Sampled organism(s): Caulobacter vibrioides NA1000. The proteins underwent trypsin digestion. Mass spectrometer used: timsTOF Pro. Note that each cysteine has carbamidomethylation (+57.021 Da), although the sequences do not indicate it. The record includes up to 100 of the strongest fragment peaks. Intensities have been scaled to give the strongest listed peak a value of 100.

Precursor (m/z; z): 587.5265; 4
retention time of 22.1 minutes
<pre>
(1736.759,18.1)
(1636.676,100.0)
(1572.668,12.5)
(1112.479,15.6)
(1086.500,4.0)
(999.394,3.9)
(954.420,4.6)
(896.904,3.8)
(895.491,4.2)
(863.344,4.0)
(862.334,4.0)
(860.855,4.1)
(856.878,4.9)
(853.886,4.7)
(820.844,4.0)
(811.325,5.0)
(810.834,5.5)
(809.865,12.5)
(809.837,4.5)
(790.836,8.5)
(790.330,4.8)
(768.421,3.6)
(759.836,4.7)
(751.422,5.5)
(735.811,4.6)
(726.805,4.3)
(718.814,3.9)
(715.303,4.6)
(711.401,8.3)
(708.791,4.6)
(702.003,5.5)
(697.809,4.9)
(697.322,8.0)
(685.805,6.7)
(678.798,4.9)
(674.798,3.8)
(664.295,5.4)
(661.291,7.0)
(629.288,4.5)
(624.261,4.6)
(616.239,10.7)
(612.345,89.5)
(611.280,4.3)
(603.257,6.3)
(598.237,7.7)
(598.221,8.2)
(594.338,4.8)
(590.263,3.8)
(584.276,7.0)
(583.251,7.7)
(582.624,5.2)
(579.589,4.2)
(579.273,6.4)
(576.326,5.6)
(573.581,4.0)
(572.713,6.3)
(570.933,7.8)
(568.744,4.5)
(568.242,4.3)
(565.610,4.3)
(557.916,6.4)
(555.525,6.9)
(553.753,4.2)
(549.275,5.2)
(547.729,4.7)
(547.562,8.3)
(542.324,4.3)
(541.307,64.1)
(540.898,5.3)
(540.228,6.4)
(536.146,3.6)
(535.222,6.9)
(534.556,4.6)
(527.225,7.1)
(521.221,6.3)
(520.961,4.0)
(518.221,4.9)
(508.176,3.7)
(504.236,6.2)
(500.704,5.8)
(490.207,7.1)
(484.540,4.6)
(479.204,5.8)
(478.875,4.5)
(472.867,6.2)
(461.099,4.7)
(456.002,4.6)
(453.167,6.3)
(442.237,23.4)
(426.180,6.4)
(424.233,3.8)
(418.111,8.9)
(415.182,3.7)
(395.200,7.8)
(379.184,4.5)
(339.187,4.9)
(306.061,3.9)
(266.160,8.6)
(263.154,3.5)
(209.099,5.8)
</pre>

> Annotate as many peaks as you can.
442.24,y4
541.31,y5
612.35,y6
711.40,y7
453.17,b4
616.24,b5
715.30,b6
862.33,b7
999.39,b8
1112.48,b9
484.54,b12^3
790.33,b13^2
527.23,b13^3
1636.68,b14
266.16,y2-18
424.23,y4-18
594.34,y6-18
598.22,b5-18
547.73,b9-18^2
1572.67,b14-64
809.84,b14-18^2
395.20,int(VSAH)
790.84,b13^2 isotope
863.34,b7 isotope

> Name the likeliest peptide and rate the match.
EDAHYVM[Oxidation]HLHSDQGVAVSAHK, probability 0.99

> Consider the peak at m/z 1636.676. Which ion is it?
The identity of the m/z 1636.676 peak is b14: the first 14 residues (EDAHYVMHLHSDQG), charge 1+.